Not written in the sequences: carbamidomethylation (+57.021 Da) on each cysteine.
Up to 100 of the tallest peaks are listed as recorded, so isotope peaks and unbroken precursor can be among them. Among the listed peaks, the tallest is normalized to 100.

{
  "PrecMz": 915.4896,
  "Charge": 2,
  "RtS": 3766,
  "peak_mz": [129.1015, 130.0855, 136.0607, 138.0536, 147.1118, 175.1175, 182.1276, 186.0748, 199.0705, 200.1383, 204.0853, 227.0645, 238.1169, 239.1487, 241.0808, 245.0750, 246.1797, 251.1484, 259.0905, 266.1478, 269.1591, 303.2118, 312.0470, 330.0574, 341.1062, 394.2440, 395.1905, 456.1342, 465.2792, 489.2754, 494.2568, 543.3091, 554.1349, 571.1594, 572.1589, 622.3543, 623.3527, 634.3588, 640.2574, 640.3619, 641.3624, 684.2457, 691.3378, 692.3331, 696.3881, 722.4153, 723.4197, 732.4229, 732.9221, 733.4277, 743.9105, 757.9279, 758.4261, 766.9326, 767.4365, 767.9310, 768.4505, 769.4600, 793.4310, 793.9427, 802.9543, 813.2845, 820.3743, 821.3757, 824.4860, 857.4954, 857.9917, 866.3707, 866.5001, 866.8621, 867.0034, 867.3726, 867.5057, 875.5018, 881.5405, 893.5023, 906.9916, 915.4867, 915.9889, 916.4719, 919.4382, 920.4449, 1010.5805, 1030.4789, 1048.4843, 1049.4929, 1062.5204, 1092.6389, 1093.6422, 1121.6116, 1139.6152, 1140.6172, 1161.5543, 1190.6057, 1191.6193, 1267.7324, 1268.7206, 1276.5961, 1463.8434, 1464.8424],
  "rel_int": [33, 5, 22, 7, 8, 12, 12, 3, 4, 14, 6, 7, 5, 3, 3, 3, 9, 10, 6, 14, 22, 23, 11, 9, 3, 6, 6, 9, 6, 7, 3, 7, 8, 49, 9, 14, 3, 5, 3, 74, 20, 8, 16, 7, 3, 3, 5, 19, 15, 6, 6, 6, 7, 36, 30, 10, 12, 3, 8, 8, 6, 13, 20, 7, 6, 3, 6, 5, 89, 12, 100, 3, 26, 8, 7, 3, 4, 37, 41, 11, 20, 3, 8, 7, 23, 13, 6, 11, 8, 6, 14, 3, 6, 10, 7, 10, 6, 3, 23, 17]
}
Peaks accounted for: 147.1118 y1; 246.1797 y2; 543.3091 y5; 640.3619 y6; 768.4505 y7; 881.5405 y8; 1010.5805 y9; 1139.6152 y10; 634.3588 y11++; 1463.8434 y13; 732.4229 y13++; 200.1383 b2; 1062.5204 b9; 1190.6057 b10; 129.1015 y1-H2O; 130.0855 y1-NH3; 622.3543 y6-H2O; 1121.6116 y10-H2O; 723.4197 y13-H2O++; 766.9326 y14-H3PO4++; 182.1276 b2-H2O; 269.1591 b3-H3PO4; 465.2792 b5-H3PO4; 722.4153 b7-H3PO4; 1092.6389 b10-H3PO4; 743.9105 b14-H3PO4++; 866.5001 precursor-H3PO4++; 915.4867 precursor++; 241.0808 int(EE-H2O); 259.0905 int(EE); 266.1478 int(PPA); 394.2440 int(KPPA); 395.1905 int(PPAE); 494.2568 int(PPAEV); 696.3881 int(PVKEEI); 623.3527 y6-H2O M+1; 641.3624 y6 M+1; 732.9221 y13++ M+1; 733.4277 y13++ M+2; 767.4365 y14-H3PO4++ M+1; 769.4600 y7 M+1; 867.0034 precursor-H3PO4++ M+1; 867.5057 precursor-H3PO4++ M+2; 915.9889 precursor++ M+1; 1093.6422 b10-H3PO4 M+1; 1140.6172 y10 M+1; 1191.6193 b10 M+1; 1464.8424 y13 M+1
Assignment: AKS[+79.9663]PVKEEIKPPAEVK
Reliability: 0.99
PTMs: phosphorylation on S3
Theoretical neutral mass: 1828.9700 Da
Precursor mass error: -2.9 ppm
Bond coverage: 11 of 15
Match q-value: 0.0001
Precursor neutral mass: 1828.965 Da
Order taken from the database: A1-K2, P4-V5, P12-E14

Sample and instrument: Species listed for the study: Macaca mulatta and Rattus norvegicus. For digestion, trypsin was used. Analysis was carried out on Q Exactive.